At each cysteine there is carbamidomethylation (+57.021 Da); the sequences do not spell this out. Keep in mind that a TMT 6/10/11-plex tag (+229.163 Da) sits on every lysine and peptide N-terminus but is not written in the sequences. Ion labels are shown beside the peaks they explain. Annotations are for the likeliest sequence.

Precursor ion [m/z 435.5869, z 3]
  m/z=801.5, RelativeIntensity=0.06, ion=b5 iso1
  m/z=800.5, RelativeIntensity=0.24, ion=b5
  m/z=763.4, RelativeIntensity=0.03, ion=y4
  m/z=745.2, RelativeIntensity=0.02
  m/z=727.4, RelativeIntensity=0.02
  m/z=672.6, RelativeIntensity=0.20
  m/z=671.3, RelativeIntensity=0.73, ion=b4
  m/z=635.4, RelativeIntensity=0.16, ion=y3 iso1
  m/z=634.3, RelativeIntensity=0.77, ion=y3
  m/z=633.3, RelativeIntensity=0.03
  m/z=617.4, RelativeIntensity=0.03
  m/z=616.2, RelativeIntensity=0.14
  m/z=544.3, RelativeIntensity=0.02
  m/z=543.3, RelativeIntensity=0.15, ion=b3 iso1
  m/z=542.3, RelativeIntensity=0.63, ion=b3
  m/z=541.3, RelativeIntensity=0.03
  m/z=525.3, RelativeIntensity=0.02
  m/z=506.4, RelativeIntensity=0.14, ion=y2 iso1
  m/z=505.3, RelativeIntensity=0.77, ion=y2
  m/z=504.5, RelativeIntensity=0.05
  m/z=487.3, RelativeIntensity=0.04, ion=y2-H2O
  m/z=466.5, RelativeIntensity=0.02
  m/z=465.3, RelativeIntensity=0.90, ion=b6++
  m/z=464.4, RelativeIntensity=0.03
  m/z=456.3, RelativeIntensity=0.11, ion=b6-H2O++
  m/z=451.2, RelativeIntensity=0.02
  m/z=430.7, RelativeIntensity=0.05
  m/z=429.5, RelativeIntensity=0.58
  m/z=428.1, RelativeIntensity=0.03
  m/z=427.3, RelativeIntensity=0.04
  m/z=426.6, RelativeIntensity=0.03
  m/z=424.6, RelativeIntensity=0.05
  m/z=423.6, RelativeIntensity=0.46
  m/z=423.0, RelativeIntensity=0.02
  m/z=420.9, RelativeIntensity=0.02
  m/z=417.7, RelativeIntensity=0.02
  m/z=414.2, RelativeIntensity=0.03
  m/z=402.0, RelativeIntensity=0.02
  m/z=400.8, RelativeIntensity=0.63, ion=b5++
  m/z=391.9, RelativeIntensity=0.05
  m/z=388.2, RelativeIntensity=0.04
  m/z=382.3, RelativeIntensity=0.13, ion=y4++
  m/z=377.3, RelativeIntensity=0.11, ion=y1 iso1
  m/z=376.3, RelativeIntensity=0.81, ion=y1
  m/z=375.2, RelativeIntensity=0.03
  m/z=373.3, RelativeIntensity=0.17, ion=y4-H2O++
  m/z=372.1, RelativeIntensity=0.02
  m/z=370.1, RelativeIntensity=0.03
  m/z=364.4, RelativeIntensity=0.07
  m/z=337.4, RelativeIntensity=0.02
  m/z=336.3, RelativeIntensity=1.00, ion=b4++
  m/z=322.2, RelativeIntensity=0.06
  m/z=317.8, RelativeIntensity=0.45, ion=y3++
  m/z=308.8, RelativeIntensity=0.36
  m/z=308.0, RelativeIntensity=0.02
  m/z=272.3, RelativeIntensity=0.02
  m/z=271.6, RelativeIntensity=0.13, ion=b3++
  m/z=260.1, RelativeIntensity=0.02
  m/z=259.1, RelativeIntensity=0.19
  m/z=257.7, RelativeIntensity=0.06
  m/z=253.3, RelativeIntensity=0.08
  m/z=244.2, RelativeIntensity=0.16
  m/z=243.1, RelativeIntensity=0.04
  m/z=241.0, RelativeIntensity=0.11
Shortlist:
1) AQIEEEK (0.65)
2) AQLEEEK (0.30)
The I/L forms fit the peaks equally well.
Precursor neutral mass: 1303.739 Da

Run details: The biological material was derived from Homo sapiens. Cleaved with trypsin. Recorded with CID fragmentation (instrument: Orbitrap Fusion). Low-resolution MS/MS; allow 0.5 m/z on fragment masses.